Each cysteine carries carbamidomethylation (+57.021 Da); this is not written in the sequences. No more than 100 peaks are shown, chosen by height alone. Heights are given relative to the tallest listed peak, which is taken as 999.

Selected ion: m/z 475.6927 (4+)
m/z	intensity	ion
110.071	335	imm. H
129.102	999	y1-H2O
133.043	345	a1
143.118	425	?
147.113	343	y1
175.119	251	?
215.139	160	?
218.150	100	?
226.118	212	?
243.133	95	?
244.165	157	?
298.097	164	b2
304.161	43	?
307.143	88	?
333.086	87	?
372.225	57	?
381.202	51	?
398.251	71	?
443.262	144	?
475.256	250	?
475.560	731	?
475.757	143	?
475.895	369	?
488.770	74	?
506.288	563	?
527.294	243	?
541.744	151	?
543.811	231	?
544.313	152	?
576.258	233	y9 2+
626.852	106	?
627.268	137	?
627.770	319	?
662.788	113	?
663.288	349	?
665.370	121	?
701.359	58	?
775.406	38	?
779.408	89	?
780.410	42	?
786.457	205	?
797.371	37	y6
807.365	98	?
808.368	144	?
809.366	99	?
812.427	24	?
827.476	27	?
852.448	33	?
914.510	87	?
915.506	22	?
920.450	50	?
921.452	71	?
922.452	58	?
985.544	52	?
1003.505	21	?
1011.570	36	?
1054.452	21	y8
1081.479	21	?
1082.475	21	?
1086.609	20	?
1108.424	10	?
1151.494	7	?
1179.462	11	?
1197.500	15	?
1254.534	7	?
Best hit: CHFGSCPPCHQPCQK
Certainty: high
Modified residues: only the fixed ones; Bond coverage: 5 of 14; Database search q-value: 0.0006; Species: Homo sapiens; Order taken from the database: C1-H2, F3-C6, P8-C9, H10-Q14

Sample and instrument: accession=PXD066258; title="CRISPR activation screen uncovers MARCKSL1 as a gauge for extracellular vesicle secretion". Species sampled: Homo sapiens. TurboID streptavidin pull-down gel bands; reduction, alkylation, in-gel trypsin digestion. The peptides come from proteins digested with trypsin. Fragmentation mode: HCD.